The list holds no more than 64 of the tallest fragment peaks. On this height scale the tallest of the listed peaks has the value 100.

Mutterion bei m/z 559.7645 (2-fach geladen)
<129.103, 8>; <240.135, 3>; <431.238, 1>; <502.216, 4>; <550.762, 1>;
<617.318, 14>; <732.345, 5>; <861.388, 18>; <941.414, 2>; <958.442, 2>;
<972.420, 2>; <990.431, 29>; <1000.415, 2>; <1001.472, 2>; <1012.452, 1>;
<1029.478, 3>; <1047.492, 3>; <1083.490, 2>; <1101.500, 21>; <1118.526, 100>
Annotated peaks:
431.24  y4
617.32  y5 +W
732.35  y6 +D
861.39  y7 +E
990.43  y8 +E
502.22  b4
958.44  b7 +WRN
1029.48  b8 +A
972.42  y8-18
240.14  b2-18
941.41  b7-17
1012.45  b8-17
550.76  precursor-18(2+)
1118.53  precursor
Likeliest peptide: KEEDWRNAA
Estimated confidence: almost certain, 99%
Not ruled out: -
PTMs: none; Molecular formula: C47H71N15O17; Error: -0.7 ppm; Protein match: COP9 signalosome complex subunit 4 (COPS4, Q9BT78); Position in protein: 116-124; Organism: Homo sapiens; Neutral mass: 1117.514 Da

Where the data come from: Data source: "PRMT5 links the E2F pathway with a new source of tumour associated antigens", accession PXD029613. In terms of species, the sample is from Homo sapiens. The sample: strain: HCT116; material: colon cancer cells. No protease was added before measurement. Instrument of acquisition: Orbitrap Fusion Lumos.